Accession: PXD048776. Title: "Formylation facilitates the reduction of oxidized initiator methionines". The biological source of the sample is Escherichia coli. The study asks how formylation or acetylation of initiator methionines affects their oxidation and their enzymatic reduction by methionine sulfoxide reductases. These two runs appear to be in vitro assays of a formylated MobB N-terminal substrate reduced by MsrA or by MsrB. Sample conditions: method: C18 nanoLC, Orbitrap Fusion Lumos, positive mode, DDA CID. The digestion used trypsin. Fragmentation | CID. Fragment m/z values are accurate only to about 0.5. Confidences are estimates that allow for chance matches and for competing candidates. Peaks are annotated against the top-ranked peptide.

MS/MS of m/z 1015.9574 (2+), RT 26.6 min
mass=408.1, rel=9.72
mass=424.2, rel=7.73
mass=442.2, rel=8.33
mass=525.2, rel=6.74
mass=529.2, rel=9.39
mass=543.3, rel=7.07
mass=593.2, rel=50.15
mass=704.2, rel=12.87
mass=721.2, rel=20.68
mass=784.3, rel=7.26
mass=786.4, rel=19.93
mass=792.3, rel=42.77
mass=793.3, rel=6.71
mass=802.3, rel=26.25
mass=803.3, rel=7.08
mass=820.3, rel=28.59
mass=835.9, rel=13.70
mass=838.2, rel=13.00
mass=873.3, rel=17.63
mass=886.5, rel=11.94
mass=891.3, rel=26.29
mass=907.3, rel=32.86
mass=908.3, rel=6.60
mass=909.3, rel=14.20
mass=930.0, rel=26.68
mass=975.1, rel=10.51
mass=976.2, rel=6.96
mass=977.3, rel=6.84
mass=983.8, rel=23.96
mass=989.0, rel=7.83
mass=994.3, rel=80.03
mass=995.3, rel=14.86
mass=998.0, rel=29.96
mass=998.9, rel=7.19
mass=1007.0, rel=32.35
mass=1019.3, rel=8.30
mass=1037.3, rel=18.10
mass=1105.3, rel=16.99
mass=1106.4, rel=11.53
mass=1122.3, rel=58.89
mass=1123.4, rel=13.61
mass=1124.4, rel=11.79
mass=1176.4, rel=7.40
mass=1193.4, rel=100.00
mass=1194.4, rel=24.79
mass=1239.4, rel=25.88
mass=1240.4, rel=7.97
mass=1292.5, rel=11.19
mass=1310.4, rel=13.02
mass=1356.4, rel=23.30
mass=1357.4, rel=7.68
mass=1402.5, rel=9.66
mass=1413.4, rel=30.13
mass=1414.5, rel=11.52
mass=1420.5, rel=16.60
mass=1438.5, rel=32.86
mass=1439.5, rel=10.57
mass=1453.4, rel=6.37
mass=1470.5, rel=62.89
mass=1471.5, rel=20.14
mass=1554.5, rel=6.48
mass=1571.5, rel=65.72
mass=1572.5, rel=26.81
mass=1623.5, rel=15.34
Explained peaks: y10^2 (525.2), y12 +DM[Oxidation] (1310.4), y13 +K (1438.5), y15 +NA (1623.5), b3 +[Acetyl]-MSF (408.1), b5 +NA (593.2), b6 +K (721.2), b14^2 (784.3), y8-NH3 (802.3), y12-H2O (1292.5), b6-NH3 (704.2), prec-H2O^2 (1007.0), y8-NH3 13C (803.3), y13 13C (1439.5)
Peptide: [Acetyl]-MSFNAKDM[Oxidation]TQGGQIASMR
Match confidence: probable
Mods: acetylation on the N-terminus and oxidation on M8; Matched intensity: 19%; Protein match: Coupling protein TraD (traD, P09130); Residues: 1-18; Order not shown by the fragments: M1-F3, N4-A5, D7-M8, T9-I14, A15-R18